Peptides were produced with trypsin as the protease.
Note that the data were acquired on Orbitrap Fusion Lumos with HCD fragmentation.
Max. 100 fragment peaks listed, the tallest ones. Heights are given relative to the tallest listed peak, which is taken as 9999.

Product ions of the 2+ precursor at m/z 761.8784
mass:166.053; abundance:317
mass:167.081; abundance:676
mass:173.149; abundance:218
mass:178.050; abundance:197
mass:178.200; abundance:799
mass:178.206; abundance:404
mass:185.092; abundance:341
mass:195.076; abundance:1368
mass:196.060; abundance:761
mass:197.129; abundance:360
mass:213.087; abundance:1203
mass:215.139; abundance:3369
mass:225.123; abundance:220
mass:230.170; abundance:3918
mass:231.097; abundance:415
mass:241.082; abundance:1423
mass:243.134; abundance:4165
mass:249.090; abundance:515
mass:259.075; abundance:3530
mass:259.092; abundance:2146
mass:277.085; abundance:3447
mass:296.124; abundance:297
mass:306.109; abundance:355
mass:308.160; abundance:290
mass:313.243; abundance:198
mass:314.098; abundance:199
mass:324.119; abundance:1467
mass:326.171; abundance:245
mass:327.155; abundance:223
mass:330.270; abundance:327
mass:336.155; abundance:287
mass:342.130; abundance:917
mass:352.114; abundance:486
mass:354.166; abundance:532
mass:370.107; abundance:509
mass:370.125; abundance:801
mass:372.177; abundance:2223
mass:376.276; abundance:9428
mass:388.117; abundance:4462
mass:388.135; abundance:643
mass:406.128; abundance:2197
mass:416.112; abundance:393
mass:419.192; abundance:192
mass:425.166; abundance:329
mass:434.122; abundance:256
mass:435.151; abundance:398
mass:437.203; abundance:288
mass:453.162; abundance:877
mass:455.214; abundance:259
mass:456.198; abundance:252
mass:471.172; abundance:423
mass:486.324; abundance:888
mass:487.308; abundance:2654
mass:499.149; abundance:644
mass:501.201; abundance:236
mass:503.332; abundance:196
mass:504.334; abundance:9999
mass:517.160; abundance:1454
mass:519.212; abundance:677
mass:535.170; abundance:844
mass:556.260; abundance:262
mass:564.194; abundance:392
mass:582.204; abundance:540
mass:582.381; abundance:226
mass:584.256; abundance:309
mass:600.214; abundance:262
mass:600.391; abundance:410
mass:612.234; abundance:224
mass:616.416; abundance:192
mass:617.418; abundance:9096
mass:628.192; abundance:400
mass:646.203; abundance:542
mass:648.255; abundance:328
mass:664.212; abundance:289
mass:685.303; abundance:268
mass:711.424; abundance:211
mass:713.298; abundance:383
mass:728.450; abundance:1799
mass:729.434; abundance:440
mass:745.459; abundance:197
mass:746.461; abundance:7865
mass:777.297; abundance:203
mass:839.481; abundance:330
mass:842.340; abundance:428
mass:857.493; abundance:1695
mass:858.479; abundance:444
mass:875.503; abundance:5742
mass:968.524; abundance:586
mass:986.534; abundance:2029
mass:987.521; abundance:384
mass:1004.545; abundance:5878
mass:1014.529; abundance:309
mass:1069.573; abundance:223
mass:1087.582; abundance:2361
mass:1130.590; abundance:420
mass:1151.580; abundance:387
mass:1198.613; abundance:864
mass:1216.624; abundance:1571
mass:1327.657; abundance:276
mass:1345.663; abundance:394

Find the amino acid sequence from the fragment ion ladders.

The precursor at m/z 761.8784, charge 2+, has a neutral mass of 1521.742 Da.

y series | from C-terminus | start H2O + H+ (19.018):
y1 376.276: +357.258 = K(+229.16)
y2 504.334: +128.058 = Q
y3 617.418: +113.084 = L/I
y4 746.461: +129.043 = E
y5 875.503: +129.042 = E
y6 1004.545: +129.042 = E
y7 1151.580: +147.035 = M(+15.99)
Last y -> MH+ (whole peptide): 371.17 = a gap (residues unknown)

The b ions, taken from the N-terminus, build up from a proton (1.007):
b2 243.134: +242.127 = a gap that fits E + L/I (order open)
b3 372.177: +129.043 = E
b4 519.212: +147.035 = M(+15.99)
b5 648.255: +129.043 = E
b6 777.297: +129.042 = E

The steps fix {242.127}EM[Oxidation]EEELQK[TMT6plex], where a mass stands for residues that they leave open. Leu and Ile weigh the same, so both are written L.

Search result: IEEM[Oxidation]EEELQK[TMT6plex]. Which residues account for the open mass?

IE accounts for the 242.127 gap (calc. 242.127).
Calculated mass 1521.744 Da; observed 1521.742 Da.

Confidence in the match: 99%
Peak assignments: 215.139 is a2, 225.123 is b2-H2O, 230.170 is whole tag, 231.097 is int EE-CO, 241.082 is int EE-H2O, 243.134 is b2, 249.090 is int EM[Oxidation]-CO, 259.075 is int EM[Oxidation]-H2O, 259.092 is int EE, 277.085 is int EM[Oxidation], 354.166 is b3-H2O, 370.125 is int EEE-H2O, 372.177 is b3, 376.276 is y1, 388.117 is int EEM[Oxidation]-H2O, 388.135 is int EEE, 406.128 is int EEM[Oxidation], 455.214 is b4-CH4SO, 486.324 is y2-H2O, 487.308 is y2-NH3, 501.201 is b4-H2O, 504.334 is y2, 519.212 is b4, 535.170 is int EEM[Oxidation]E, 584.256 is b5-CH4SO, 600.391 is y3-NH3, 617.418 is y3, 648.255 is b5, 713.298 is b6-CH4SO, 728.450 is y4-H2O, 729.434 is y4-NH3, 746.461 is y4, 777.297 is b6, 842.340 is b7-CH4SO, 857.493 is y5-H2O, 858.479 is y5-NH3, 875.503 is y5, 986.534 is y6-H2O, 987.521 is y6-NH3, 1004.545 is y6, 1087.582 is y7-CH4SO, 1151.580 is y7, 1216.624 is y8-CH4SO, 1345.663 is y9-CH4SO